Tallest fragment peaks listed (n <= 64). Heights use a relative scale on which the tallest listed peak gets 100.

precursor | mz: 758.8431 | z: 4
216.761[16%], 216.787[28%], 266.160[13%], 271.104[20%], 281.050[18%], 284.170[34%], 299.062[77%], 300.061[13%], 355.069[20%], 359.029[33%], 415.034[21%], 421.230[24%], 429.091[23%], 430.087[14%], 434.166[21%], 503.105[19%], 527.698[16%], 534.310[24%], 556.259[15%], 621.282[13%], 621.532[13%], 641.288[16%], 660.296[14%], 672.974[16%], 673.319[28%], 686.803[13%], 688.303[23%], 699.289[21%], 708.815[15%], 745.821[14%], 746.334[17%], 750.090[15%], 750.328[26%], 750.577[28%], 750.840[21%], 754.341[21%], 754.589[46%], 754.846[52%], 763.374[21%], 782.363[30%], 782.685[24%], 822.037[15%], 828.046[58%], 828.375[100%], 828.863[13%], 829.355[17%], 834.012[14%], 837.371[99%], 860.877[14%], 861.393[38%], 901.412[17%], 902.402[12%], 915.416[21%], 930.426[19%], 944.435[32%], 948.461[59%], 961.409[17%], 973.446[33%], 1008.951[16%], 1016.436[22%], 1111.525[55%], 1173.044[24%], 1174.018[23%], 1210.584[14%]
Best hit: NSSYVHGGVDASGKPQEAVYGQNDIHHK plus a calcium ion in place of two protons (+37.947 Da), site not determined
Estimated probability: 0.90
Protein match: Ras GTPase-activating protein-binding protein 2 (G3bp2, P97379) | Species: Mus musculus | Precursor neutral mass: 3031.343 Da
Peaks accounted for:
216.761[16%] unknown, 216.787[28%] unknown, 266.160[13%] y2-H2O, 271.104[20%] b3-H2O, 281.050[18%] unknown, 284.170[34%] y2, 299.062[77%] unknown, 300.061[13%] unknown, 355.069[20%] unknown, 359.029[33%] unknown, 415.034[21%] unknown, 421.230[24%] y3, 429.091[23%] unknown, 430.087[14%] unknown, 434.166[21%] b4-H2O, 503.105[19%] unknown, 527.698[16%] unknown, 534.310[24%] y4, 556.259[15%] y9++, 621.282[13%] unknown, 621.532[13%] unknown, 641.288[16%] b19+++, 660.296[14%] unknown, 672.974[16%] y18+++, 673.319[28%] unknown, 686.803[13%] unknown, 688.303[23%] b6, 699.289[21%] unknown, 708.815[15%] unknown, 745.821[14%] unknown, 746.334[17%] unknown, 750.090[15%] unknown, 750.328[26%] unknown, 750.577[28%] unknown, 750.840[21%] unknown, 754.341[21%] precursor-H2O++++, 754.589[46%] precursor-NH3++++, 754.846[52%] precursor-NH3++++ isotope, 763.374[21%] y6, 782.363[30%] y22+++, 782.685[24%] unknown, 822.037[15%] unknown, 828.046[58%] y23+++, 828.375[100%] y14-H2O++, 828.863[13%] y14-NH3++, 829.355[17%] unknown, 834.012[14%] unknown, 837.371[99%] y14++, 860.877[14%] unknown, 861.393[38%] unknown, 901.412[17%] b9, 902.402[12%] unknown, 915.416[21%] y25+++, 930.426[19%] unknown, 944.435[32%] y26+++, 948.461[59%] y8, 961.409[17%] b19++, 973.446[33%] y17++, 1008.951[16%] y18++, 1016.436[22%] b10, 1111.525[55%] y9, 1173.044[24%] y22++, 1174.018[23%] unknown, 1210.584[14%] y10

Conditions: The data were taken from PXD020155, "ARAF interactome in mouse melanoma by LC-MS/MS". Sampled organism(s): Mus musculus. Recorded for this sample: strain: NRAS-mutated mouse melanoma cells; material: cultured melanoma cells; medium: HAM F-12 with 10% fetal bovine serum; extract: anti-ARAF immunoprecipitation, on-bead tryptic digest. Digestion of the proteins employed trypsin. Peptides were fragmented with HCD and the spectra were recorded on Q Exactive HF-X.